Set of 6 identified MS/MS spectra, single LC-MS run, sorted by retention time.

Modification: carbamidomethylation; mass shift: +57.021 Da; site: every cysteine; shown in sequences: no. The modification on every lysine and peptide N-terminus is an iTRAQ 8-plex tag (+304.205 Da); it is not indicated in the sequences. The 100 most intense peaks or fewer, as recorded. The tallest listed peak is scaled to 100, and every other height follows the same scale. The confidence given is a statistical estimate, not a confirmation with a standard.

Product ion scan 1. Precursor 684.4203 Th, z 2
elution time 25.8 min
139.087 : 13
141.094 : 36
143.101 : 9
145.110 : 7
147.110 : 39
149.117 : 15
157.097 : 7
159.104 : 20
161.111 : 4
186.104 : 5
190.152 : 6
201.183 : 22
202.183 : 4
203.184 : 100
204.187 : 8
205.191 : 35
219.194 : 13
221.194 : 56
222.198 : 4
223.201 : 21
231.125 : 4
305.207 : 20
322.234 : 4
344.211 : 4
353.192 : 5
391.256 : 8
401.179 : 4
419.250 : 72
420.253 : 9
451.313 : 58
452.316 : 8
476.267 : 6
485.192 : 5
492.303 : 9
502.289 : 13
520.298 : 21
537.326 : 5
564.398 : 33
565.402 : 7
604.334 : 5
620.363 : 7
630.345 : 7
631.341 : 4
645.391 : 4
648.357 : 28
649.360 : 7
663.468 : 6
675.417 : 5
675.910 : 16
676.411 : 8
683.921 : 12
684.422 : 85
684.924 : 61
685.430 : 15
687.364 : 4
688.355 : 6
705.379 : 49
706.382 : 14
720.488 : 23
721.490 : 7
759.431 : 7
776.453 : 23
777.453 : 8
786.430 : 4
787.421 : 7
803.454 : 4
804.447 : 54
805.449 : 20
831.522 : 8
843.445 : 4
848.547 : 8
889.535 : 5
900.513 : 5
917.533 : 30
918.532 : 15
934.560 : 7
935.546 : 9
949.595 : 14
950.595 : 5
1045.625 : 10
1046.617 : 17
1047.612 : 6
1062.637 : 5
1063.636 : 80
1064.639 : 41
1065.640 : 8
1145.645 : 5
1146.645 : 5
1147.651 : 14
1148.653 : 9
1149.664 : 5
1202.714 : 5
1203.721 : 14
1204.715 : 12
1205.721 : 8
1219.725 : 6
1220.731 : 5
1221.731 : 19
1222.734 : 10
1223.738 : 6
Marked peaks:
ion	m/z
y1 +K	451.313
y2 +L	564.398
y3 +V	663.468
y4 +G	720.488
y5 +Q	848.547
y6 +T	949.595
b1 +N	419.250
b2 +T	520.298
b3 +Q	648.357
b4 +G	705.379
b5 +V	804.447
b6 +L	917.533
y5-NH3	831.522
b2-H2O	502.289
b3-H2O	630.345
b4-H2O	687.364
b4-NH3	688.355
b5-H2O	786.430
b5-NH3	787.421
b6-NH3	900.513
a1	391.256
a2	492.303
a3	620.363
a5	776.453
a6	889.535
parent-H2O²⁺	675.417
parent-NH3²⁺	675.910
parent²⁺	684.422
b1 13C	420.253
y1 13C	452.316
y2 13C	565.402
b3 13C	649.360
parent-NH3²⁺ 13C	676.411
parent²⁺ 13C	684.924
parent²⁺ 13C2	685.430
b4 13C	706.382
y4 13C	721.490
a5 13C	777.453
b5 13C	805.449
b6 13C	918.532
y6 13C	950.595
Top candidate: NTQGVLK
How sure: 0.99

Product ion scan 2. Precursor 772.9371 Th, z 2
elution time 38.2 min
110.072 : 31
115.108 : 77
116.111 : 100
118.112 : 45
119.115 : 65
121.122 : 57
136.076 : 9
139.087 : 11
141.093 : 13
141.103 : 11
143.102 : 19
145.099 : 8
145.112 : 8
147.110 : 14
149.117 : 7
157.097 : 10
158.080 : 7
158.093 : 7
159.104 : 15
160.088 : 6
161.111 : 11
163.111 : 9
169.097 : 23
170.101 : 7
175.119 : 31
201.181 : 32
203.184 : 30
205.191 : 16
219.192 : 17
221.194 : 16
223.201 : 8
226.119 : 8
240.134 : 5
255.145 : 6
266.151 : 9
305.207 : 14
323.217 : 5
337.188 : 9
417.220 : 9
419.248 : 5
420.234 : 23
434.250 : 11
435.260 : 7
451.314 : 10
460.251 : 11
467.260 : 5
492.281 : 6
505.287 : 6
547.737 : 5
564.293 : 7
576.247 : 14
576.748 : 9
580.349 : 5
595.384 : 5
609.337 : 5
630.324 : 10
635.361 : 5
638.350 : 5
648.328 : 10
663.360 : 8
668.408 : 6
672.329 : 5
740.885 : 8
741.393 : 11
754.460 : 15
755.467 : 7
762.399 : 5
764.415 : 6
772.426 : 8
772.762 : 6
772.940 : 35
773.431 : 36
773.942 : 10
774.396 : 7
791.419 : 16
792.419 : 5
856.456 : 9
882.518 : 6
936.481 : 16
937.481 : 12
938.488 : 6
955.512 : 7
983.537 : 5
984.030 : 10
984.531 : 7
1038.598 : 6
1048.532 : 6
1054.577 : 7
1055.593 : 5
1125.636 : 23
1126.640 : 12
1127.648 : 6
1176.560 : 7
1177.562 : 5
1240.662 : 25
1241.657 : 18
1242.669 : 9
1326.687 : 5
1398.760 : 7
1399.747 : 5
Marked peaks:
ion	m/z
y1 +R	175.119
y6	754.460
y7 +Q	882.518
y9 +GV	1038.598
y10 +S	1125.636
b1 +D	420.234
b3 +SG	564.293
b4 +V	663.360
b5 +Q	791.419
y1-NH3	158.093
b9-NH3	1240.662
a4	635.361
parent-NH3²⁺	764.415
parent²⁺	772.940
tag reporter	115.108
tag reporter	116.111
tag reporter	118.112
tag reporter	119.115
tag reporter	121.122
y6 13C	755.467
b5 13C	792.419
y10 13C	1126.640
y10 13C2	1127.648
b9-NH3 13C	1241.657
b9-NH3 13C2	1242.669
Top candidate: DSGVQPQLQIR
How sure: 0.99

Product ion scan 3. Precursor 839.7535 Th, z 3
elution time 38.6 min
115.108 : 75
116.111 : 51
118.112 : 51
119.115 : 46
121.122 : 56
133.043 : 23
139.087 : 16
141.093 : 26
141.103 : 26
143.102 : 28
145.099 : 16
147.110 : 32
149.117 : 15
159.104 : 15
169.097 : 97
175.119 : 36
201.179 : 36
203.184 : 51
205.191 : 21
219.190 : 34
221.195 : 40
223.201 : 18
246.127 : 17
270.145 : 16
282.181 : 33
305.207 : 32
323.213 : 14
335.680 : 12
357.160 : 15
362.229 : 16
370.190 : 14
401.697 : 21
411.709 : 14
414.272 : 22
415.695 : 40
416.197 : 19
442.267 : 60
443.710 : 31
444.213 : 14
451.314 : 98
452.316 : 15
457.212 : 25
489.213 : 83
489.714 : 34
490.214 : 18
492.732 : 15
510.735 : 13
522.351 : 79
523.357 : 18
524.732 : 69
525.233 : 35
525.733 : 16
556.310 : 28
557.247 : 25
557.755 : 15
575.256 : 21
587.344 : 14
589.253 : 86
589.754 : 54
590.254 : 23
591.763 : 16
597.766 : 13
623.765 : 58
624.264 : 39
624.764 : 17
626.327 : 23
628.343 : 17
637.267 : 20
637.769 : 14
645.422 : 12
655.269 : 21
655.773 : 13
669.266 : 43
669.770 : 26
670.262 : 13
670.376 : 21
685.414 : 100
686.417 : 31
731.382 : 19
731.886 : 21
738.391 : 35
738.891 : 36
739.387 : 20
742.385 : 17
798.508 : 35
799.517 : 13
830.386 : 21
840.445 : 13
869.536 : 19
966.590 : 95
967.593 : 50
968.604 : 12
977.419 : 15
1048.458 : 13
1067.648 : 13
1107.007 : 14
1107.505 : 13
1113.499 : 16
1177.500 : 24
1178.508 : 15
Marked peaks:
ion	m/z
y1 +K	451.314
y2 +A	522.351
y3 +Y	685.414
y4 +I	798.508
y5 +A	869.536
y6 +P	966.590
y7 +T	1067.648
b1 +H	442.267
b2 +N	556.310
b3²⁺ +N	335.680
b4 +C	830.386
b4²⁺	415.695
b5 +M[Oxidation]	977.419
b5²⁺	489.213
b6 +A	1048.458
b6²⁺	524.732
b7 +E	1177.500
b7²⁺	589.253
b8²⁺ +C	669.266
b2-NH3²⁺	270.145
b7-CH4SO	1113.499
a1	414.272
internal PA-CO	141.103
internal PA	169.097
internal PAI	282.181
imm C(cam)	133.043
tag reporter	115.108
tag reporter	116.111
tag reporter	118.112
tag reporter	119.115
tag reporter	121.122
b4²⁺ 13C	416.197
y1 13C	452.316
b5²⁺ 13C	489.714
b5²⁺ 13C2	490.214
y2 13C	523.357
b6²⁺ 13C	525.233
b6²⁺ 13C2	525.733
b7²⁺ 13C	589.754
b7²⁺ 13C2	590.254
b8²⁺ 13C	669.770
y3 13C	686.417
y4 13C	799.517
y6 13C	967.593
y6 13C2	968.604
b7 13C	1178.508
Top candidate: HNNCM[Oxidation]AECLTPAIYAK
How sure: 0.99

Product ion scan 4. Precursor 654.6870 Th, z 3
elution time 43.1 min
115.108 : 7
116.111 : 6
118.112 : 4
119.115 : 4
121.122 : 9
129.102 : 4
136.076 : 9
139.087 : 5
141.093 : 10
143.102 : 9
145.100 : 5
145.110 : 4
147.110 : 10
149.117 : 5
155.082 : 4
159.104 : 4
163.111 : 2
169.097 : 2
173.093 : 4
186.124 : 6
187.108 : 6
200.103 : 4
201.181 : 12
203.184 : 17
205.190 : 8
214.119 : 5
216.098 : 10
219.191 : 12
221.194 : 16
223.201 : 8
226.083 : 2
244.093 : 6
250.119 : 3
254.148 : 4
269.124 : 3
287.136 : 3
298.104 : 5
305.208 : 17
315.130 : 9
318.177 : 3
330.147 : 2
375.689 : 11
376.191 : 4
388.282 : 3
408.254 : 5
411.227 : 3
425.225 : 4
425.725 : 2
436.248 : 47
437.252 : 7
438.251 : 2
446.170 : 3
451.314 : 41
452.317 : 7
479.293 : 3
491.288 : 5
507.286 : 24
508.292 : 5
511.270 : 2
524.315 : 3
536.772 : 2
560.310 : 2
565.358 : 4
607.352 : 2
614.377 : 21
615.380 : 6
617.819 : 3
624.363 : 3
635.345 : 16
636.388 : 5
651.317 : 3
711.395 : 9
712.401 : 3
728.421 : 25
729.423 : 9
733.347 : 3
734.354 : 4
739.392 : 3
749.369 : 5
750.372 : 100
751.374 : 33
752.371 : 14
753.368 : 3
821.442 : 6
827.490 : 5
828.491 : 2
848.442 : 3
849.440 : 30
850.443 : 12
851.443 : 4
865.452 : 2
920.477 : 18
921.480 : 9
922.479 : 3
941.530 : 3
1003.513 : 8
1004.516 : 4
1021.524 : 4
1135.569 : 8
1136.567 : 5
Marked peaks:
ion	m/z
y1 +K	451.314
y2 +Y	614.377
y3 +N	728.421
y4 +V	827.490
y5 +N	941.530
b1 +M	436.248
b2 +A	507.286
b3 +Q	635.345
b4 +D	750.372
b5 +V	849.440
b6 +A	920.477
b7 +T	1021.524
b8 +N	1135.569
y3-NH3	711.395
b4-NH3	733.347
b7-H2O	1003.513
a1	408.254
a2	479.293
a3	607.352
a5	821.442
internal AT-H2O	155.082
internal AT	173.093
internal NV-CO	186.124
internal AQ	200.103
internal NV	214.119
internal TN	216.098
internal QD	244.093
internal ATN-H2O	269.124
internal ATN	287.136
internal AQD	315.130
imm Y	136.076
tag reporter	115.108
tag reporter	116.111
tag reporter	118.112
tag reporter	119.115
tag reporter	121.122
b1 13C	437.252
b1 13C2	438.251
y1 13C	452.317
b2 13C	508.292
y2 13C	615.380
y3-NH3 13C	712.401
y3 13C	729.423
b4 13C	751.374
b4 13C2	752.371
b4 13C3	753.368
y4 13C	828.491
b5 13C	850.443
b5 13C2	851.443
b6 13C	921.480
b6 13C2	922.479
b7-H2O 13C	1004.516
b8 13C	1136.567
Top candidate: MAQDVATNVNYK
How sure: 0.99

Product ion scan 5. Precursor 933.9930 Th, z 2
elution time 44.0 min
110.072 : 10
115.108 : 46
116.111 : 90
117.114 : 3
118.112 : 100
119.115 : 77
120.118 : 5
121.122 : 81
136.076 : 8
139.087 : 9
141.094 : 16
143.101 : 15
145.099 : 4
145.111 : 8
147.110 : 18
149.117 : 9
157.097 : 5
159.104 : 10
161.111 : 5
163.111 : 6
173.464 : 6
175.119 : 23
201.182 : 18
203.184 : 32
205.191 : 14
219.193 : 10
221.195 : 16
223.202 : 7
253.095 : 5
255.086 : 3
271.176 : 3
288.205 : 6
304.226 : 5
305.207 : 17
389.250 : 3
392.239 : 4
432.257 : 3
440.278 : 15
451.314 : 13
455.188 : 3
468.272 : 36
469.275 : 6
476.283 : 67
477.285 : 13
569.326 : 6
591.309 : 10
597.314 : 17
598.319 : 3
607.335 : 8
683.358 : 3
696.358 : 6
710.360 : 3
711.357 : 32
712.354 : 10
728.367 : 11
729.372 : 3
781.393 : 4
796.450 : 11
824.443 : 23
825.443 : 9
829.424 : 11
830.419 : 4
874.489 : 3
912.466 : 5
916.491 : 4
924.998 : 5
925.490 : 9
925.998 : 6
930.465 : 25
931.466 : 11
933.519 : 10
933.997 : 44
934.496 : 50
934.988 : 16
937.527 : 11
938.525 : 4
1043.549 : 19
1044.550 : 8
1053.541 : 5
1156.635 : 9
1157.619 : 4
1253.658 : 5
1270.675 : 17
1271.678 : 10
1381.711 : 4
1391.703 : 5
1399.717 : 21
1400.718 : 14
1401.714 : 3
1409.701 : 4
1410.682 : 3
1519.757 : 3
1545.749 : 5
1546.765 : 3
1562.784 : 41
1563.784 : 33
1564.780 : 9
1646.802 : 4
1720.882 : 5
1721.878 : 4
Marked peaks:
ion	m/z
y1 +R	175.119
y2 +I	288.205
y3 +T	389.250
y4 +S	476.283
y5 +D	591.309
y6 +H	728.367
y7 +T	829.424
y8 +T	930.465
y9 +I	1043.549
y10 +L	1156.635
y11 +N	1270.675
y12 +E	1399.717
b1 +Y	468.272
b2 +E	597.314
b3 +N	711.357
b4 +L	824.443
b5 +I	937.527
b9	1391.703
b9²⁺	696.358
y2-NH3	271.176
y6-H2O	710.360
y8-H2O	912.466
y11-NH3	1253.658
y12-H2O	1381.711
b11-NH3	1562.784
b11-H2O²⁺	781.393
a1	440.278
a2	569.326
a3	683.358
a4	796.450
parent-H2O²⁺	924.998
parent-NH3²⁺	925.490
parent²⁺	933.997
internal HD	253.095
internal TTHD	455.188
imm H	110.072
imm Y	136.076
tag reporter	115.108
tag reporter	116.111
tag reporter	117.114
tag reporter	118.112
tag reporter	119.115
tag reporter	120.118
tag reporter	121.122
b1 13C	469.275
y4 13C	477.285
b2 13C	598.319
b3 13C	712.354
y6 13C	729.372
b4 13C	825.443
y7 13C	830.419
parent-NH3²⁺ 13C	925.998
y8 13C	931.466
parent²⁺ 13C	934.496
b5 13C	938.525
y9 13C	1044.550
y11 13C	1271.678
y12 13C	1400.718
y12 13C2	1401.714
b11-NH3 13C	1563.784
b11-NH3 13C2	1564.780
Top candidate: YENLITTHDSTIR
How sure: 0.99

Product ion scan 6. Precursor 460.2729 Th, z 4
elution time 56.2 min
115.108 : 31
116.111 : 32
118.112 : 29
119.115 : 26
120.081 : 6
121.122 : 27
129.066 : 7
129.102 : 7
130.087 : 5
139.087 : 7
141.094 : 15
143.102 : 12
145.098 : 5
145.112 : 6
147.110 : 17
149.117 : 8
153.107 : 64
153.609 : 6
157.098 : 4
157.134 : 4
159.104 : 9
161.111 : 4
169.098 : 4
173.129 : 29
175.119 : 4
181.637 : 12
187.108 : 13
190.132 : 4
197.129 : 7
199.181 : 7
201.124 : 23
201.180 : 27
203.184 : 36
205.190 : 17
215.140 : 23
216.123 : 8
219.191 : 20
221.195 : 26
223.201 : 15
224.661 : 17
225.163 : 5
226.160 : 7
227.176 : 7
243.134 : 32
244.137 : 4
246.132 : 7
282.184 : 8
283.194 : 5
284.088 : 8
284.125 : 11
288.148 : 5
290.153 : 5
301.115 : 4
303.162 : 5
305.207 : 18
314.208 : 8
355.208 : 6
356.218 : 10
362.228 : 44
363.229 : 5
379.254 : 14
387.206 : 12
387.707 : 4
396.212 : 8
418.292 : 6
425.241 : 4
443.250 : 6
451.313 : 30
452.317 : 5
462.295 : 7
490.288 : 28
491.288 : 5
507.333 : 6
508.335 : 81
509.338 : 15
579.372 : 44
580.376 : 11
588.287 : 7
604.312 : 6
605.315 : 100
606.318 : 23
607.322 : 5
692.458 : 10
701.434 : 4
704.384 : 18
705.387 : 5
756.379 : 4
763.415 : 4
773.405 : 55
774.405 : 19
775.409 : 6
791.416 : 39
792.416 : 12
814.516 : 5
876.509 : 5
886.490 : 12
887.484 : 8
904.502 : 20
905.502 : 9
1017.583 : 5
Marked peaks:
ion	m/z
y1 +K	451.313
y1²⁺	226.160
y2 +G	508.335
y3 +A	579.372
y4 +I	692.458
b1 +G	362.228
b2 +Q	490.288
b3 +D	605.315
b4 +V	704.384
b5 +S	791.416
b6 +I	904.502
b7 +L	1017.583
b3-NH3	588.287
b5-H2O	773.405
b6-H2O	886.490
a2	462.295
a5	763.415
a6	876.509
internal AG	129.066
internal VS-H2O	169.098
internal SI-CO	173.129
internal VS	187.108
internal IL-CO	199.181
internal SI	201.124
internal LE-CO	215.140
internal IL	227.176
internal LE	243.134
internal SIL	314.208
internal ILE	356.218
internal SILE	443.250
tag reporter	115.108
tag reporter	116.111
tag reporter	118.112
tag reporter	119.115
tag reporter	121.122
internal LE 13C	244.137
b1 13C	363.229
y1 13C	452.317
b2 13C	491.288
y2 13C	509.338
y3 13C	580.376
b3 13C	606.318
b3 13C2	607.322
b4 13C	705.387
b5-H2O 13C	774.405
b5-H2O 13C2	775.409
b5 13C	792.416
b6 13C	905.502
Top candidate: GQDVSILEIAGK
How sure: 0.99

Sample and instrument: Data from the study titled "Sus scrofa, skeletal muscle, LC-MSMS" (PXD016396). The sample analysed here came from Sus scrofa domesticus. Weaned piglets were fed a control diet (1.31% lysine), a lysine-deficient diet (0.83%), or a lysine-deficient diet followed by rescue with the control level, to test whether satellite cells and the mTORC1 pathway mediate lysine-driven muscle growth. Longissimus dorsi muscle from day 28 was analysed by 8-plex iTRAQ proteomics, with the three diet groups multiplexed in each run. Recorded for this sample: run type: fraction series; strain: Duroc x Landrace x Large White crossbred; material: longissimus dorsi skeletal muscle; multiplexed diets: control (1.31% lysine), lysine deficiency (0.83% lysine), lysine rescue, pooled reference; fraction: 14. The protease used was trypsin. Instrument used: Orbitrap Fusion. Fragmentation used: HCD.